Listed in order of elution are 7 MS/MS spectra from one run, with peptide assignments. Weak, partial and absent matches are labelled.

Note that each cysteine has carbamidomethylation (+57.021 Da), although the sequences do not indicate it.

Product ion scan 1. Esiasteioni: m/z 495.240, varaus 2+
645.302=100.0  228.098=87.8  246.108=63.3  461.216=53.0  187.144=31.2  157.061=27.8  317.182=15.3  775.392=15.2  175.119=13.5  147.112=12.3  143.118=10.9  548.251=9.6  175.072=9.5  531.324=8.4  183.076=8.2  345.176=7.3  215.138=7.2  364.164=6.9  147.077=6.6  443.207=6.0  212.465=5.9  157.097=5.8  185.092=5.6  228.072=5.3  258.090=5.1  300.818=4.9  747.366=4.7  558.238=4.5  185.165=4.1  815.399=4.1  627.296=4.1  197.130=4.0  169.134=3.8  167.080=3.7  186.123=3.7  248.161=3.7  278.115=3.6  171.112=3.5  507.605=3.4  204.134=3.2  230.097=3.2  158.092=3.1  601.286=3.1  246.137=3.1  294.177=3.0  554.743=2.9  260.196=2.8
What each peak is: 147.112 = y1; 204.134 = y2; 364.164 = y3; 461.216 = y4; 548.251 = y5; 645.302 = y6; 815.399 = y8; 175.072 = b2; 246.108 = b3; 345.176 = b4; 186.123 = y2-H2O; 627.296 = y6-H2O; 443.207 = y9-NH3++; 157.061 = b2-H2O; 228.098 = b3-H2O; 147.077 = a2; 317.182 = a4; 143.118 = int. AV-CO; 157.097 = int. PS-CO; 167.080 = int. PS-H2O; 169.134 = int. VP-CO; 171.112 = int. AV; 185.092 = int. PS; 197.130 = int. VP; 230.097 = int. PC-CO; 258.090 = int. PC
Putative peptide: SSAVPSPCGK [99%]

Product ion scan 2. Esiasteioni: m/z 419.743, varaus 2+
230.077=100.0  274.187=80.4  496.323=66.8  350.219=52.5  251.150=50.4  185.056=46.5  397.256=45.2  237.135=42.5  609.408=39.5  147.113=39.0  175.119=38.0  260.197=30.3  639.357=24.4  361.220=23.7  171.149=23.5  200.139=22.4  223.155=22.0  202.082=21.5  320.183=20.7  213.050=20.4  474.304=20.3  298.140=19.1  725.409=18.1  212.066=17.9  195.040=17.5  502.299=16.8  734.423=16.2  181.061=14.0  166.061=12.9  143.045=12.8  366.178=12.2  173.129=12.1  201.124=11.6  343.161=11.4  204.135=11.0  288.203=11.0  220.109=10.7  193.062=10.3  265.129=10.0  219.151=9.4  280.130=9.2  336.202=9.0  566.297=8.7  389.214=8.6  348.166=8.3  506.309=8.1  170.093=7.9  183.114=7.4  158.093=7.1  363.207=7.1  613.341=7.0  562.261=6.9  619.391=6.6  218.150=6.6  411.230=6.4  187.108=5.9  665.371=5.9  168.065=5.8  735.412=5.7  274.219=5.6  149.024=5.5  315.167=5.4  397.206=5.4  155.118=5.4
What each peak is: 147.113 = y1; 260.197 = y2; 397.256 = y3; 496.323 = y4; 609.408 = y5; 230.077 = b2; 343.161 = b3; 212.066 = b2-H2O; 213.050 = b2-NH3; 562.261 = b5-NH3; 202.082 = a2; 315.167 = a3; 411.230 = precursor-NH3++; 350.219 = int. IVH
Putative peptide: DNIVHLK [99%]

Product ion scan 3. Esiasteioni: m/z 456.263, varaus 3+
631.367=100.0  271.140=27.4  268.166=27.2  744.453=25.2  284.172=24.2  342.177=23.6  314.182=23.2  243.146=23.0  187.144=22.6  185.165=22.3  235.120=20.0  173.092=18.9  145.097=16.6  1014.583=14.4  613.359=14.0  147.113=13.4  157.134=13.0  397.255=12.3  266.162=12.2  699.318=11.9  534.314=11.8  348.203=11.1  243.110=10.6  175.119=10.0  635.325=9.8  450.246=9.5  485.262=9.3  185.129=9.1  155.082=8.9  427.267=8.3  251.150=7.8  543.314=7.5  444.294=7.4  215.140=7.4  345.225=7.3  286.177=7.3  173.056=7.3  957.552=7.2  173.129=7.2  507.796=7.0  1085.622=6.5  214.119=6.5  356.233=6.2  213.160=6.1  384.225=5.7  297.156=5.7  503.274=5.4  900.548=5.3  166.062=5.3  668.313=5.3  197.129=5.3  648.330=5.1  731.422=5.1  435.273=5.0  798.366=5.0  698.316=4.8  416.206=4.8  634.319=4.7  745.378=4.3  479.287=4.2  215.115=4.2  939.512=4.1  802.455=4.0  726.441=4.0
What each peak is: 175.119 = y1; 345.225 = y3; 648.330 = y6; 745.378 = y7; 503.274 = b10-NH3++
Putative peptide: KPLPVSPSTDGLR [90%]

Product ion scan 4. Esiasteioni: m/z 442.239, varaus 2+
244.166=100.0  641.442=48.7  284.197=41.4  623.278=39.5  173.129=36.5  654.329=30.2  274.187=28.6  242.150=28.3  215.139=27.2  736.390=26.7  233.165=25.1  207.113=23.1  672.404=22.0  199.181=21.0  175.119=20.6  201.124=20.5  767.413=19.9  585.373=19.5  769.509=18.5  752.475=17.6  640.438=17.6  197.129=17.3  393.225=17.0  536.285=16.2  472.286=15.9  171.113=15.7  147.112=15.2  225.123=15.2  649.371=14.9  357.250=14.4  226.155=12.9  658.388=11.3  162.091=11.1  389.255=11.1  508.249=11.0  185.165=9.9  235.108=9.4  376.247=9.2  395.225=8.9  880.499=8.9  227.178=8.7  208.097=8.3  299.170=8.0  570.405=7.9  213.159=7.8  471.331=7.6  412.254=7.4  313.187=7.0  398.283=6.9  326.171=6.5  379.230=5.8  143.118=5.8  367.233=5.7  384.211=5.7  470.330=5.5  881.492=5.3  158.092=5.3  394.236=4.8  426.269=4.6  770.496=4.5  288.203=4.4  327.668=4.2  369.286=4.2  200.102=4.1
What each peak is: 175.119 = y1; 288.203 = y2; 389.255 = y3; 536.285 = y4; 649.371 = y5; 235.108 = b2; 158.092 = y1-NH3; 472.286 = y4-CH4SO; 585.373 = y5-CH4SO; 672.404 = y6-CH4SO; 207.113 = a2
Putative peptide: FSIM[Oxidation]TLR [45%] / FSLM[Oxidation]TLR [45%]
Leucine and isoleucine cannot be told apart here.

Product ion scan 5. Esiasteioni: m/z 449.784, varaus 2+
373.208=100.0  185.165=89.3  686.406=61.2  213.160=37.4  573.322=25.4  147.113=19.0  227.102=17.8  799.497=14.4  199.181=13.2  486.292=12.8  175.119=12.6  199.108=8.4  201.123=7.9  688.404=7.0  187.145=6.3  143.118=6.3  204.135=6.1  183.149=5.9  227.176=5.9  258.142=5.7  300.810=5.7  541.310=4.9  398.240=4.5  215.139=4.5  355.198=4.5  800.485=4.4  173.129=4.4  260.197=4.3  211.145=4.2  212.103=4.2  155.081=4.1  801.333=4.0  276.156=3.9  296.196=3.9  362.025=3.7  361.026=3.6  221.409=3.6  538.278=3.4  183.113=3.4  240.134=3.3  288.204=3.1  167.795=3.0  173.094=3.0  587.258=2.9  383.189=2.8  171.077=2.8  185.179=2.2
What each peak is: 147.113 = y1; 276.156 = y2; 373.208 = y3; 486.292 = y4; 573.322 = y5; 686.406 = y6; 799.497 = y7; 213.160 = b2; 258.142 = y2-H2O; 355.198 = y3-H2O; 185.165 = a2; 173.129 = int. LS-CO; 183.113 = int. LS-H2O; 183.149 = int. LP-CO; 199.108 = int. PE-CO; 199.181 = int. LL-CO; 201.123 = int. LS; 211.145 = int. LP; 227.102 = int. PE; 227.176 = int. LL
Putative peptide: VLLSLPEK [99%]

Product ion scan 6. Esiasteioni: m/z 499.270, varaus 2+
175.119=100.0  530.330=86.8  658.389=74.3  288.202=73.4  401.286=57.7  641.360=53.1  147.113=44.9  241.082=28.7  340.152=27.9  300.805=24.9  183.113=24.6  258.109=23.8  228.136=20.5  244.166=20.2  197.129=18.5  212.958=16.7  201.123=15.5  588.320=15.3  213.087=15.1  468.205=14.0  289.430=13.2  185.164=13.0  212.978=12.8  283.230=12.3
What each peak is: 175.119 = y1; 288.202 = y2; 401.286 = y3; 530.330 = y4; 658.389 = y5; 241.082 = b2; 340.152 = b3; 468.205 = b4; 641.360 = y5-NH3; 213.087 = a2; 228.136 = int. VQ; 258.109 = int. QE
Putative peptide: [Gln->pyro-Glu]-QEVQELLR [99%]

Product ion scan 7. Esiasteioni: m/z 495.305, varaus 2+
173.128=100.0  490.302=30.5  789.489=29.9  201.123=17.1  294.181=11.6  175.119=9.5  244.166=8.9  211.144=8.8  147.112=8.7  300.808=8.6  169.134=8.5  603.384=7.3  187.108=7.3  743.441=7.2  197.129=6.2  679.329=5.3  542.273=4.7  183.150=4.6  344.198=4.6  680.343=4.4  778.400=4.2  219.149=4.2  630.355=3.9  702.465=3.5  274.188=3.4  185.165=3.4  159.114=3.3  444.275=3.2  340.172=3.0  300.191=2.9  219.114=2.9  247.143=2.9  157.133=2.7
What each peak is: 147.112 = y1; 294.181 = y2; 490.302 = y4; 603.384 = y5; 702.465 = y6; 789.489 = y7; 201.123 = b2; 173.128 = a2; 159.114 = int. VS-CO; 169.134 = int. PV-CO; 183.150 = int. LP-CO; 187.108 = int. VS; 197.129 = int. PV; 211.144 = int. LP; 219.149 = int. VF-CO; 247.143 = int. VF; 300.191 = int. SVL; 344.198 = int. PVF
Putative peptide: TVSVLPVFK [99%]

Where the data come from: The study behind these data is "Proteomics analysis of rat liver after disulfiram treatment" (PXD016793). The sample derives from Rattus norvegicus. Recorded for this sample: strain: Sprague-Dawley; material: liver; treatment: none (standard diet alone); dose: 0 mg/kg body weight; medium: standard diet; time: 12 weeks. Protease used: trypsin. The peptide ions were fragmented by HCD; the mass spectrometer was Q Exactive.